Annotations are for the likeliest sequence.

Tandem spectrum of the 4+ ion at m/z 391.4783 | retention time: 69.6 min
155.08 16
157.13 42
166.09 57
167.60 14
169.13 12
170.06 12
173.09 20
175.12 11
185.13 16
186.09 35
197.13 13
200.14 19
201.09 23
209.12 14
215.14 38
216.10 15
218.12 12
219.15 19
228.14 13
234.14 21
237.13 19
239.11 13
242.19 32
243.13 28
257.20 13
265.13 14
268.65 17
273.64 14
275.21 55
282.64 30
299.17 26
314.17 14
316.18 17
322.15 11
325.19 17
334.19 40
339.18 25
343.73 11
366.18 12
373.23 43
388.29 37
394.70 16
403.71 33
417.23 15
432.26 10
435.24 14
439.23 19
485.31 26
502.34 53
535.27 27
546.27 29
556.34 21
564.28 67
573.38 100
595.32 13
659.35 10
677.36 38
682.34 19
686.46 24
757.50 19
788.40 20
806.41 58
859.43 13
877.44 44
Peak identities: 275.21 y2 +KK, 388.29 y3 +L, 502.34 y4 +N, 573.38 y5 +A, 686.46 y6 +L, 343.73 y6++, 757.50 y7 +A, 197.13 b2 +PV, 334.19 b3 +H, 167.60 b3++, 435.24 b4 +T, 218.12 b4++, 564.28 b5 +E, 282.64 b5++, 677.36 b6 +L, 339.18 b6++, 806.41 b7 +E, 403.71 b7++, 877.44 b8 +A, 439.23 b8++, 257.20 y2-H2O, 485.31 y4-NH3, 556.34 y5-NH3, 316.18 b3-H2O, 417.23 b4-H2O, 209.12 b4-H2O++, 546.27 b5-H2O, 273.64 b5-H2O++, 659.35 b6-H2O, 788.40 b7-H2O, 394.70 b7-H2O++, 859.43 b8-H2O, 169.13 a2, 157.13 int. AL-CO, 173.09 int. EA-CO, 185.13 int. AL, 186.09 int. AN, 200.14 int. NL-CO, 201.09 int. EA, 215.14 int. EL-CO, 228.14 int. NL, 237.13 int. VH, 239.11 int. HT, 242.19 int. LK, 243.13 int. EL, 299.17 int. LAN, 314.17 int. LEA
Candidate: PVHTELEALANLKK
Estimated confidence: 99%
PTMs: none
Precursor error: +0.8 ppm
Bond coverage: 11 of 13
From protein: Exuperantia (692812, Q2F6A0)
Protein's organism: Bombyx mori
Observed mass: 1561.884 Da

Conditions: In terms of species, the sample is from Bombyx mori. The protease here was trypsin. Mass spectrometer: Orbitrap Exploris 480. Fragmentation method: HCD.